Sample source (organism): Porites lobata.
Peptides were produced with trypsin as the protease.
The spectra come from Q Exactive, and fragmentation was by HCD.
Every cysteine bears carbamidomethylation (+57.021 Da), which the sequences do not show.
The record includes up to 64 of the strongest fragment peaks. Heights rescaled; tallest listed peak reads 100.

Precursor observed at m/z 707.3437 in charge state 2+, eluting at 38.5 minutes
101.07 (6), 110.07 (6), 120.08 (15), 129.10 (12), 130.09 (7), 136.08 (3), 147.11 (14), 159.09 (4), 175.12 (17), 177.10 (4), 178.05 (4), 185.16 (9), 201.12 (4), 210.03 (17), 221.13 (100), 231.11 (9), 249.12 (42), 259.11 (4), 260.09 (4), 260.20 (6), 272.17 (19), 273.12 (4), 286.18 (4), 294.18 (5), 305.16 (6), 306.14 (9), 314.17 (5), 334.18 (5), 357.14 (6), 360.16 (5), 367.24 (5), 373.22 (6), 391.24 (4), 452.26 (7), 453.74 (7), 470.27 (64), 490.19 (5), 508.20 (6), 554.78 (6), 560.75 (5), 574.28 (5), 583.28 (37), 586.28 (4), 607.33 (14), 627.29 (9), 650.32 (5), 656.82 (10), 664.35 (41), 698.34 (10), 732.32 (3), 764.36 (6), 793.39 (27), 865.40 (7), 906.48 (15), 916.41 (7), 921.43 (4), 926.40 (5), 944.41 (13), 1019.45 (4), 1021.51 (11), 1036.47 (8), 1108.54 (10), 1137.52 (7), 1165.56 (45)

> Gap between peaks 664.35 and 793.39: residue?
A residue mass of 129.04, that of glutamate (E), matches the observed gap of 129.04.

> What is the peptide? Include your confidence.
#1 TFGSDLEGHPTPR (confidence 0.99)

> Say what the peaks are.
m/z 110.07: immonium H
m/z 120.08: immonium F
m/z 175.12: y1
m/z 221.13: a2
m/z 231.11: b2-H2O
m/z 249.12: b2
m/z 260.09: internal GSD
m/z 272.17: y2
m/z 306.14: b3
m/z 373.22: y3
m/z 452.26: y4-H2O
m/z 453.74: y8^2
m/z 470.27: y4
m/z 490.19: b5-H2O
m/z 508.20: b5
m/z 554.78: y10^2
m/z 574.28: y11-H2O^2
m/z 583.28: y11^2
m/z 607.33: y5
m/z 656.82: y12^2
m/z 664.35: y6
m/z 698.34: precursor-H2O^2
m/z 732.32: b7-H2O
m/z 793.39: y7
m/z 906.48: y8
m/z 916.41: a9
m/z 926.40: b9-H2O
m/z 944.41: b9
m/z 1021.51: y9
m/z 1108.54: y10
m/z 1165.56: y11

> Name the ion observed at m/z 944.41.
The ion b9 accounts for m/z 944.41: the first 9 residues (TFGSDLEGH), charge 1+.

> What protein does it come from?
Transketolase (PLOB_00019217, A0ABN8REJ6), residues 105 to 117; it is shared, with other genes numbering 1.